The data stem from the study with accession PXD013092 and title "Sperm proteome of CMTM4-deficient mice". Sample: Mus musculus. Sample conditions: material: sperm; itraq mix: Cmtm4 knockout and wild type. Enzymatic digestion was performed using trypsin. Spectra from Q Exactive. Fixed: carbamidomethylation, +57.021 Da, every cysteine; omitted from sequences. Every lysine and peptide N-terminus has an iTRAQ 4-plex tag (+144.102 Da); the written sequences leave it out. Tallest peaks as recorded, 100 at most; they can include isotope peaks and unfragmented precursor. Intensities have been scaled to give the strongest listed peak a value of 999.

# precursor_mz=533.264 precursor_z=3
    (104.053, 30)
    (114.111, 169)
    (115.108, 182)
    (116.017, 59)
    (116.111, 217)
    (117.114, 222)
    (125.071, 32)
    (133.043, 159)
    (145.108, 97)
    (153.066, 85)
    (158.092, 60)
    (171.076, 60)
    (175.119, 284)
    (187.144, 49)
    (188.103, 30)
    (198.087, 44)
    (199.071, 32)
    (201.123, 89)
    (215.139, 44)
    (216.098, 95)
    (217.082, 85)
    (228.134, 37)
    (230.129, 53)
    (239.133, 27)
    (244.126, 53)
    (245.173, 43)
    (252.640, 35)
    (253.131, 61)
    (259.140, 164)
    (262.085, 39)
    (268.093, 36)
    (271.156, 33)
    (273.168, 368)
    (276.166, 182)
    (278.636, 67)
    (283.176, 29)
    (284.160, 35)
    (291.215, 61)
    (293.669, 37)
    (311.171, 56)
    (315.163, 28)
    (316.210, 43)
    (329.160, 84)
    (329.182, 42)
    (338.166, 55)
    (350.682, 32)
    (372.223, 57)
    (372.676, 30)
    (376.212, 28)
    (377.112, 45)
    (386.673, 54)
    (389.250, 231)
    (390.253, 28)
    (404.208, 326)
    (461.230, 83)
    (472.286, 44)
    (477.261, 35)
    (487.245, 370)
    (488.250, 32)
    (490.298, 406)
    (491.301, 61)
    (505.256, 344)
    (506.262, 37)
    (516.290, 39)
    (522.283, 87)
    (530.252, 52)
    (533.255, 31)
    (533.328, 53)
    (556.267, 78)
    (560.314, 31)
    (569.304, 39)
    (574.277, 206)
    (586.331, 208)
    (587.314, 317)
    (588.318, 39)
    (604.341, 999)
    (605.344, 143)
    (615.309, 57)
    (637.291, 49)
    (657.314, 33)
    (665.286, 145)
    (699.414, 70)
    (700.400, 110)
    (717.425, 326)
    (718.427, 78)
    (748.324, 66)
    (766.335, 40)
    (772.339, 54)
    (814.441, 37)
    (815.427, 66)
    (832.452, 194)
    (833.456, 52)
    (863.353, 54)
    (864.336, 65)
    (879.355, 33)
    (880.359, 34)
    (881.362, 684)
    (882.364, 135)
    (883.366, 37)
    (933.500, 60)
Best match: QMTCTDINTLTR
Confidence: 99%
Modified residues: only the fixed ones
Explained intensity: 81%
Bond coverage: 11 of 11
Assigned peaks: 175.119 = y1 | 276.166 = y2 | 389.250 = y3 | 490.298 = y4 | 604.341 = y5 | 717.425 = y6 | 832.452 = y7 | 933.500 = y8 | 273.168 = b1 | 404.208 = b2 | 505.256 = b3 | 665.286 = b4 | 766.335 = b5 | 881.362 = b6 | 158.092 = y1-NH3 | 259.140 = y2-NH3 | 372.223 = y3-NH3 | 472.286 = y4-H2O | 586.331 = y5-H2O | 587.314 = y5-NH3 | 293.669 = y5-H2O++ | 699.414 = y6-H2O | 700.400 = y6-NH3 | 814.441 = y7-H2O | 815.427 = y7-NH3 | 487.245 = b3-H2O | 748.324 = b5-H2O | 863.353 = b6-H2O | 864.336 = b6-NH3 | 245.173 = a1 | 376.212 = a2 | 477.261 = a3 | 637.291 = a4 | 187.144 = int TL-CO | 188.103 = int NT-CO | 198.087 = int NT-H2O | 199.071 = int TD-H2O | 215.139 = int TL | 216.098 = int NT | 217.082 = int TD | 228.134 = int IN | 262.085 = int TC | 311.171 = int INT-H2O | 329.182 = int INT | 377.112 = int CTD | 104.053 = Imm-M | 133.043 = Imm-C(cam) | 145.108 = tag ion | 114.111 = reporter ion | 115.108 = reporter ion | 116.111 = reporter ion | 117.114 = reporter ion | 390.253 = y3 13C | 488.250 = b3-H2O 13C | 491.301 = y4 13C | 506.262 = b3 13C | 588.318 = y5-NH3 13C | 605.344 = y5 13C | 718.427 = y6 13C | 833.456 = y7 13C | 882.364 = b6 13C | 883.366 = b6 13C2